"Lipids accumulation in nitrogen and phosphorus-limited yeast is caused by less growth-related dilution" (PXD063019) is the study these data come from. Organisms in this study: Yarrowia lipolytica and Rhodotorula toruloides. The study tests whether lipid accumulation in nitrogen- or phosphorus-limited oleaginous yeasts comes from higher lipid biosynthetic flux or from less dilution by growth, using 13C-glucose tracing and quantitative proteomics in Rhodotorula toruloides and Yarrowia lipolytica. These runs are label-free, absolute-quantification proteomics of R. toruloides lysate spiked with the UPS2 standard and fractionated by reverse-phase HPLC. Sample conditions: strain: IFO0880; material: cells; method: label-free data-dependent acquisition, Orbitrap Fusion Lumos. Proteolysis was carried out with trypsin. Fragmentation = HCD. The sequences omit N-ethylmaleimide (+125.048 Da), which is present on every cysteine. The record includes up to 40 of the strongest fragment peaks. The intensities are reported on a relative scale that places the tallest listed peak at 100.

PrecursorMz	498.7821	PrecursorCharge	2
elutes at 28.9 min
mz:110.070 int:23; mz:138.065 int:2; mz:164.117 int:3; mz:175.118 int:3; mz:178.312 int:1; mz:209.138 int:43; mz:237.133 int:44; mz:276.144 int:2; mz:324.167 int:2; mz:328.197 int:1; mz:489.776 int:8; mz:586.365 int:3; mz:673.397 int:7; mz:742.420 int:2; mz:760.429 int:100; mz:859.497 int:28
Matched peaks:
ion	m/z
H immonium	110.070
y1	175.118
a2	209.138
b2	237.133
b3	324.167
y3-17	328.197
precursor-18(2+)	489.776
y6	586.365
y7	673.397
y8-18	742.420
y8	760.429
y9	859.497
Candidate peptides:
* HVSSGALGLR (confidence 0.99)
Chemical formula: C42H73N15O13
Mass error: -1.6 ppm
Intensity explained: 97%
Backbone bonds with an ion: 5 of 9
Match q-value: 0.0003